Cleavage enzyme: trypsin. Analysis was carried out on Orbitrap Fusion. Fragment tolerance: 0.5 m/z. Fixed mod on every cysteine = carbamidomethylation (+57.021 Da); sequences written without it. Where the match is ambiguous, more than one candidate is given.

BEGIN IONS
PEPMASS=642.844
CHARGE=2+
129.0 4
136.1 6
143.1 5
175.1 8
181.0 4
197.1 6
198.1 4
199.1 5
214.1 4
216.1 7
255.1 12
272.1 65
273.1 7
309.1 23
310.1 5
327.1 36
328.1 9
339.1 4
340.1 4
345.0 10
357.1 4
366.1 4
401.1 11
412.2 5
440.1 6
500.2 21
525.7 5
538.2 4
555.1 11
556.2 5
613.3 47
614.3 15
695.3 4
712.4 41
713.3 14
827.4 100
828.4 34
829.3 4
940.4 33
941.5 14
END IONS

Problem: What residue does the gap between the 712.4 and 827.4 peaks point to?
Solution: Gap: 115.0 | Match: aspartate (D) | Residue mass: 115.0

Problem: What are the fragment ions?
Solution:
175.1: y1 +R
272.1: y2 +P
401.1: y3 +E
500.2: y4 +V
613.3: y5 +I
712.4: y6 +V
827.4: y7 +D
940.4: y8 +I
345.0: b3 +ESQ
255.1: y2-NH3
695.3: y6-NH3
525.7: y9-H2O^2
199.1: b2-H2O
327.1: b3-H2O
440.1: b4-H2O
555.1: b5-H2O
614.3: y5 isotope
713.3: y6 isotope
828.4: y7 isotope
941.5: y8 isotope

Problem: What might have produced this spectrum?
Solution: ESQIDVIVEPR
Probability correct: 0.99